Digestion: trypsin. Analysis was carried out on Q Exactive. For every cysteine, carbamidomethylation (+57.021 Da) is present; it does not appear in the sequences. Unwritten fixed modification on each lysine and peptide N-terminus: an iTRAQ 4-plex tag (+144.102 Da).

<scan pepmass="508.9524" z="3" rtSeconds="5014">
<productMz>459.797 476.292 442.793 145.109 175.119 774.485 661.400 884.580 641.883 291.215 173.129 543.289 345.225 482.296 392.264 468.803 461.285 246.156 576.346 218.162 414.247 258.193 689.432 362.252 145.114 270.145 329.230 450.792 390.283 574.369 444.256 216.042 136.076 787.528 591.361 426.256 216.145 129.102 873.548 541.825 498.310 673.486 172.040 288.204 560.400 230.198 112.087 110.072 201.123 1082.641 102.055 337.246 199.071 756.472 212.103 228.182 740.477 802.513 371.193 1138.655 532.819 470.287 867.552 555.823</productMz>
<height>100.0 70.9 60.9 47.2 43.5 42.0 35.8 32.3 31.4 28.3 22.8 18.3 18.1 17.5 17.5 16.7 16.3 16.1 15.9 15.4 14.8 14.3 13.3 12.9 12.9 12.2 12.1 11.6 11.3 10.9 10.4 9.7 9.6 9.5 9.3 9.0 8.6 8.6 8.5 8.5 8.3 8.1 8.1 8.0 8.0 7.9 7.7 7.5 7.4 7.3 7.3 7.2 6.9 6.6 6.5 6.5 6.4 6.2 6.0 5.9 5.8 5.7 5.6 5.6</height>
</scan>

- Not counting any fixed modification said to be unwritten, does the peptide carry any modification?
  Yes. Reportable: phosphorylation on S3.

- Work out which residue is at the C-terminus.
  Arginine, i.e. R.

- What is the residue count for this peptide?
  10 amino acid residues.

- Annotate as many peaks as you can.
  102.055 -> imm. E, 112.087 -> imm. R-NH3, 145.109 -> tag ion, 175.119 -> y1, 218.162 -> a1, 246.156 -> b1, 288.204 -> y2, 337.246 -> y4++, 345.225 -> b2, 414.247 -> b3-H3PO4, 442.793 -> y6++, 476.292 -> precursor-H3PO4+++, 498.310 -> y7-H2O++, 541.825 -> y8-H3PO4++, 543.289 -> b4-H3PO4, 560.400 -> y3, 591.361 -> y9-H3PO4++, 673.486 -> y4, 787.528 -> y5, 867.552 -> y6-NH3, 884.580 -> y6, 1082.641 -> y8-H3PO4

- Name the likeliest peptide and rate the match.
  TVS[Phospho]EPNLKLR
Match confidence: almost certain

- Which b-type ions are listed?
  b1 and b2.

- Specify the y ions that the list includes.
  y1, y2, y3, y4, y5 and y6.

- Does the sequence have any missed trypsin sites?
  Uncut after K8; total 1.